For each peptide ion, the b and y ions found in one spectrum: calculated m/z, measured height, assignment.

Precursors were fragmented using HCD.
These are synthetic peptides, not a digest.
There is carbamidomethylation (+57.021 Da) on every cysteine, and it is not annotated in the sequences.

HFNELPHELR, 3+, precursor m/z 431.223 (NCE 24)
651.357/1000 y5
528.220/761 b4
326.182/719 y5(2+)
554.305/357 y4
641.304/296 b5
417.246/253 y3
577.801/228 y9(2+)
285.135/203 b2
504.267/168 y8(2+)
277.656/151 y4(2+)
288.203/142 y2
382.724/117 y6(2+)
438.212/101 b7(2+)
502.733/76 b8(2+)
399.178/71 b3
764.441/68 y6
175.119/59 y1
738.357/44 b6
264.614/40 b4(2+)
893.484/36 y7
321.156/16 b5(2+)

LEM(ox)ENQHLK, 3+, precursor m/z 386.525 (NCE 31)
147.113/1000 y1
768.400/700 y6
397.256/687 y3
260.197/647 y2
639.357/460 y5
243.134/358 b2
458.221/306 y7(2+)
525.314/257 y4

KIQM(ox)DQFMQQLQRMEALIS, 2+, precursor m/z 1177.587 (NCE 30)
1125.066/1000 b18(2+)
1068.524/831 b17(2+)
1011.982/371 b16(2+)
976.463/309 b15(2+)
632.307/187 b5
819.439/147 y7
1060.582/139 y9
947.498/127 y8
911.942/98 b14(2+)
846.421/92 b13(2+)
1188.641/76 y10
1038.475/55 b8
1316.699/48 y11
1447.740/44 y12
1294.592/38 b10
1166.533/35 b9
370.245/34 b3
760.366/34 b6
242.186/31 b2
517.280/29 b4
219.134/25 y2

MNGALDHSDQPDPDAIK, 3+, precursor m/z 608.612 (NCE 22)
789.873/1000 y15(2+)
846.895/667 y16(2+)
755.393/349 y7
725.844/285 y13(2+)
543.314/234 y5
246.091/233 b2
378.200/215 y7(2+)
535.222/125 b10(2+)
669.302/102 y12(2+)
761.363/98 y14(2+)
471.193/80 b9(2+)
147.113/73 y1
641.262/59 b12(2+)
303.112/57 b3
839.362/56 b16(2+)
883.452/51 y8
1069.437/41 b10
331.234/41 y3
941.378/39 b9
611.789/38 y11(2+)
260.197/31 y2
374.149/29 b4
658.341/29 y6
487.233/23 b5
998.479/20 y9
782.820/18 b15(2+)
442.230/18 y8(2+)

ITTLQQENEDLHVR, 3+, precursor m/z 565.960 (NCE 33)
215.139/1000 b2
1139.544/884 y9
1011.485/870 y8
411.246/854 y3
524.330/845 y4
882.443/779 y7
639.357/690 y5
175.119/494 y1
634.305/488 y10(2+)
274.187/405 y2
768.400/400 y6
690.847/369 y11(2+)
741.371/369 y12(2+)
791.895/320 y13(2+)
570.276/272 y9(2+)
262.669/180 y4(2+)
1267.603/179 y10
441.725/151 y7(2+)
506.246/121 y8(2+)
206.127/120 y3(2+)
316.187/99 b3
320.182/70 y5(2+)
384.704/39 y6(2+)

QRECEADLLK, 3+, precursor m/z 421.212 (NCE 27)
559.345/1000 y5
488.308/954 y4
147.113/789 y1
260.197/585 y2
373.281/515 y3
414.210/355 b3
688.388/251 y6
567.285/223 y9(2+)
703.283/213 b5
574.240/197 b4
889.347/143 b7
352.145/108 b5(2+)
285.167/99 b2
287.624/84 b4(2+)
1002.431/58 b8
280.176/57 y5(2+)
848.418/36 y7
774.320/32 b6
424.713/29 y7(2+)
207.608/25 b3(2+)
187.144/21 y3(2+)
244.658/19 y4(2+)

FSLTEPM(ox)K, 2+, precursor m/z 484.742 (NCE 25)
734.375/1000 y6
821.407/811 y7
621.291/787 y5
235.108/735 b2
391.201/510 y3
147.113/251 y1
367.691/234 y6(2+)
520.244/187 y4
449.239/83 b4
578.282/63 b5
348.192/42 b3